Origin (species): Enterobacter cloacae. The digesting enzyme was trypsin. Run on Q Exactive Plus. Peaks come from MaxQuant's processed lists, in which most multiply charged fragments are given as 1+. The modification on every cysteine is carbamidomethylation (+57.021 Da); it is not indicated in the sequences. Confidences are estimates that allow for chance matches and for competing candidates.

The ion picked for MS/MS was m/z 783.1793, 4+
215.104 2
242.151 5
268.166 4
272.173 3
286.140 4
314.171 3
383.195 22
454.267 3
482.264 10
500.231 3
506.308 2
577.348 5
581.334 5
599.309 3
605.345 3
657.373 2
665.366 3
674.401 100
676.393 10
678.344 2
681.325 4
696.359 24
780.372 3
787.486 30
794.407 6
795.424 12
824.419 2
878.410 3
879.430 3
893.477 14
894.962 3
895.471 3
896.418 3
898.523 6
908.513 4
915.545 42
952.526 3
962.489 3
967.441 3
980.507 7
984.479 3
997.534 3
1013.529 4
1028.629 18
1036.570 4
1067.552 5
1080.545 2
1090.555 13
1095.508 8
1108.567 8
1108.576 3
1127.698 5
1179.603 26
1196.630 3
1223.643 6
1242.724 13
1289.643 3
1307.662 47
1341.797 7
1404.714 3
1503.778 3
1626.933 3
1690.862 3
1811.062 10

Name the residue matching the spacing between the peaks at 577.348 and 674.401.
For a gap of 97.053, the match is proline (P), with residue mass 97.053.

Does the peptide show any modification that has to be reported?
No, none.

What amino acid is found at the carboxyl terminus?
R, arginine.

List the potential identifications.
VITDVHEVSQAQPVADVVDVIQLPAFLAR
Confidence: confident, 99%

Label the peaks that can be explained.
- y(6), 674.401
- b(12), 1307.662
- y(8), 915.545
- y(7), 787.486
- b(11), 1179.603
- int PVAD, 383.195
- y(9), 1028.629
- b(8), 893.477
- b(10)-H2O, 1090.555
- y(11), 1242.724
- int PVADV, 482.264
- b(10), 1108.567
- y(12), 1341.797
- b(9), 980.507
- b(7), 794.407
- y(8)-NH3, 898.523
- y(10), 1127.698
- int PVADVV, 581.334
- int IQ, 242.151
- y(5), 577.348
- int PVA, 268.166
- int VAD, 286.140
- b(9)-H2O, 962.489
- b(17)++ isotope, 895.471
- b(12)-H2O, 1289.643
- b(13), 1404.714
- b(14), 1503.778
- b(6), 665.366
- int DVV, 314.171
- y(15), 1626.933
- b(17)++, 894.962
- y(6)-NH3, 657.373
- int DV, 215.104
- y(4), 506.308

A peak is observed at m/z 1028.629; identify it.
For m/z 1028.629, the assignment is y(9): the last 9 residues (IQLPAFLAR), charge 1+.

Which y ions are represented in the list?
y4, y5, y6, y7, y8, y9, y10, y11, y12 and y15.